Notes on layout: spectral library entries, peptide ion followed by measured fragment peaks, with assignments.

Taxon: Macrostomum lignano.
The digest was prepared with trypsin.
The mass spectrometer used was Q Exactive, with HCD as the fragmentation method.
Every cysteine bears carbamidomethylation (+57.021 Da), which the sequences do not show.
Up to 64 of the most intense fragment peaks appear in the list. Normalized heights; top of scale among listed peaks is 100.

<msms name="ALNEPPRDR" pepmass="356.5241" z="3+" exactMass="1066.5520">
<peaks>
  <Peak moz="101.071" intensity="8"/>
  <Peak moz="102.055" intensity="15" assignment="immonium E"/>
  <Peak moz="110.072" intensity="56"/>
  <Peak moz="112.087" intensity="12" assignment="immonium R-NH3"/>
  <Peak moz="115.087" intensity="9"/>
  <Peak moz="120.081" intensity="9"/>
  <Peak moz="129.102" intensity="100"/>
  <Peak moz="130.086" intensity="7"/>
  <Peak moz="131.082" intensity="24"/>
  <Peak moz="136.076" intensity="28"/>
  <Peak moz="141.102" intensity="14"/>
  <Peak moz="143.118" intensity="28"/>
  <Peak moz="147.113" intensity="6"/>
  <Peak moz="154.086" intensity="15"/>
  <Peak moz="155.154" intensity="8"/>
  <Peak moz="156.077" intensity="8"/>
  <Peak moz="157.133" intensity="85" assignment="a(2)"/>
  <Peak moz="158.092" intensity="8" assignment="y(1)-NH3"/>
  <Peak moz="159.076" intensity="14"/>
  <Peak moz="159.113" intensity="6"/>
  <Peak moz="161.096" intensity="15"/>
  <Peak moz="167.093" intensity="7"/>
  <Peak moz="172.096" intensity="6"/>
  <Peak moz="173.128" intensity="8"/>
  <Peak moz="175.119" intensity="58" assignment="y(1)"/>
  <Peak moz="177.091" intensity="20"/>
  <Peak moz="178.053" intensity="16"/>
  <Peak moz="183.113" intensity="5"/>
  <Peak moz="183.149" intensity="6"/>
  <Peak moz="185.128" intensity="13" assignment="b(2)"/>
  <Peak moz="193.097" intensity="7"/>
  <Peak moz="197.128" intensity="12"/>
  <Peak moz="199.071" intensity="13"/>
  <Peak moz="209.103" intensity="7"/>
  <Peak moz="216.098" intensity="18"/>
  <Peak moz="228.170" intensity="6"/>
  <Peak moz="244.092" intensity="10"/>
  <Peak moz="249.185" intensity="78"/>
  <Peak moz="272.171" intensity="6"/>
  <Peak moz="285.009" intensity="37"/>
  <Peak moz="286.009" intensity="82"/>
  <Peak moz="287.006" intensity="39"/>
  <Peak moz="311.674" intensity="11" assignment="y(5)-H2O(2+)"/>
  <Peak moz="312.165" intensity="18" assignment="y(5)-NH3(2+)"/>
  <Peak moz="320.680" intensity="96" assignment="y(5)(2+)"/>
  <Peak moz="359.028" intensity="5"/>
  <Peak moz="374.080" intensity="7"/>
  <Peak moz="376.196" intensity="9" assignment="y(6)-H2O(2+)"/>
  <Peak moz="385.201" intensity="7" assignment="y(6)(2+)"/>
  <Peak moz="399.699" intensity="6"/>
  <Peak moz="433.709" intensity="18" assignment="y(7)-NH3(2+)"/>
  <Peak moz="442.222" intensity="60" assignment="y(7)(2+)"/>
  <Peak moz="466.240" intensity="11" assignment="PPRD internal"/>
  <Peak moz="468.228" intensity="11"/>
  <Peak moz="498.765" intensity="12" assignment="y(8)(2+)"/>
  <Peak moz="503.747" intensity="9"/>
  <Peak moz="504.248" intensity="11"/>
  <Peak moz="526.271" intensity="12" assignment="y(4)-NH3"/>
  <Peak moz="539.266" intensity="6"/>
  <Peak moz="582.782" intensity="6"/>
  <Peak moz="583.283" intensity="11"/>
  <Peak moz="623.324" intensity="12" assignment="y(5)-NH3"/>
  <Peak moz="640.353" intensity="9" assignment="y(5)"/>
  <Peak moz="709.323" intensity="6"/>
</peaks>
</msms>
Probability correct: 0.99